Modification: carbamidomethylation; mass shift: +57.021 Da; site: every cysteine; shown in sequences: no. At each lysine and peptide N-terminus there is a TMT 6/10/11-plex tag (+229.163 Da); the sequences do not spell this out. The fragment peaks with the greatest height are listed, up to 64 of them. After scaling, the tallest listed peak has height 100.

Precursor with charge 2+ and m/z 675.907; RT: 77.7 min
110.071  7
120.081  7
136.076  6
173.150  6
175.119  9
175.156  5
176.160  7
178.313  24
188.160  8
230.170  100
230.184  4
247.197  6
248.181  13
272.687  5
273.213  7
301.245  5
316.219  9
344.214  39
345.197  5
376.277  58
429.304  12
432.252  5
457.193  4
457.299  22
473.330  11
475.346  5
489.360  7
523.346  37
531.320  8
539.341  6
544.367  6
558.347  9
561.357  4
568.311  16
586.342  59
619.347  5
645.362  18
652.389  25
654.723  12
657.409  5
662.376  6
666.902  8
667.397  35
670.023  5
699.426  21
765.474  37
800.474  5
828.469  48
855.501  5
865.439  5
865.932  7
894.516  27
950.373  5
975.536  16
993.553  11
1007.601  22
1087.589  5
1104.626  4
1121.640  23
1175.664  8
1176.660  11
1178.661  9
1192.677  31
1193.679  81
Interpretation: NLELEFK - 99%
PTMs: only the fixed ones; Theoretical neutral mass: 1349.7960 Da; Bond coverage: 6 of 6; Neutral mass: 1349.799 Da; Residues the ladder does not order: none
What each peak is:
immonium F: 120.081
intact tag: 230.170
a1: 316.219
b1: 344.214
y1: 376.277
a2: 429.304
b2: 457.299
y2: 523.346
a3: 558.347
b3: 586.342
y3: 652.389
p-H2O²⁺: 666.902
p-NH3²⁺: 667.397
b4: 699.426
y4: 765.474
a5: 800.474
b5: 828.469
y5: 894.516
b6: 975.536
y6: 1007.601

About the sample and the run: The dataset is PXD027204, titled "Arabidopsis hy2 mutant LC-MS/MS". Organism(s): Arabidopsis thaliana. Experimental condition: strain: Col-4; material: seedlings; genotype: wild type; medium: half-strength Murashige and Skoog, 1% sucrose, agar; fraction: 5. The digesting enzyme was trypsin. Note that the data were acquired on Orbitrap Fusion Lumos with HCD fragmentation.